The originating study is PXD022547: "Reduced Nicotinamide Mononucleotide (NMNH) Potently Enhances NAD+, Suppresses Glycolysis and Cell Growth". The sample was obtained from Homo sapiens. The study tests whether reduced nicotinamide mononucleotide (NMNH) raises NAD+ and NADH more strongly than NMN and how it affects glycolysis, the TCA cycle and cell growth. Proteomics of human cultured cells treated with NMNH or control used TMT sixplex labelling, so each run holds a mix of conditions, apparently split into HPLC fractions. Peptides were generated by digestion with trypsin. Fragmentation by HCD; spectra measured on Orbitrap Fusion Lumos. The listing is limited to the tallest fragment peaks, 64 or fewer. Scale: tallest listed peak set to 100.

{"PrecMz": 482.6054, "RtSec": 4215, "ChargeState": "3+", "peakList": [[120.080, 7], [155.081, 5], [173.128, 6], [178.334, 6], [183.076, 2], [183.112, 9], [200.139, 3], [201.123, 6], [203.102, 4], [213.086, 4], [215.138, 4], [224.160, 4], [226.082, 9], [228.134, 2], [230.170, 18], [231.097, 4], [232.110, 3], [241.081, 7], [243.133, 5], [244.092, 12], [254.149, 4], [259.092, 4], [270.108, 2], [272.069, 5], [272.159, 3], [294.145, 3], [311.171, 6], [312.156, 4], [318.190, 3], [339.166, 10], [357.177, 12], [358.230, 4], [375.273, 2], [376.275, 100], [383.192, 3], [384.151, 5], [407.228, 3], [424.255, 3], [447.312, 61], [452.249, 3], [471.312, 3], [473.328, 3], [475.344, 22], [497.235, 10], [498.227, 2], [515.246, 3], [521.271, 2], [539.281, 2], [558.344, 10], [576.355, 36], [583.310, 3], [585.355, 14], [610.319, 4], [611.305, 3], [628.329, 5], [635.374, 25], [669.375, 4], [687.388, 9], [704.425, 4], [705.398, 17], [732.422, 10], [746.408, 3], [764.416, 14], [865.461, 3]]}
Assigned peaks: 376.275: y1 +K[TMT6plex] | 447.312: y2 +A | 224.160: y2++ | 576.355: y3 +E | 705.398: y4 +E | 244.092: b2 +EN | 357.177: b3 +L | 628.329: b6 +ISA | 558.344: y3-H2O | 687.388: y4-H2O | 226.082: b2-H2O | 339.166: b3-H2O | 452.249: b4-H2O | 539.281: b5-H2O | 610.319: b6-H2O | 611.305: b6-NH3 | 173.128: int IS-CO | 183.112: int IS-H2O | 200.139: int NL-CO | 201.123: int IS | 215.138: int LE-CO | 228.134: int NL | 231.097: int EE-CO | 241.081: int EE-H2O | 243.133: int LE | 254.149: int ISA-H2O | 259.092: int EE | 272.159: int ISA | 230.170: whole tag
Assignment: ENLISALEEAK[TMT6plex] - high
Calculated monoisotopic mass: 1444.7976 Da | Precursor error: -2.2 ppm | Cleavages seen: 7 of 10 | From protein: Trifunctional purine biosynthetic protein adenosine-3 (GART, P22102) | Protein's organism: Homo sapiens | Measured neutral mass: 1444.794 Da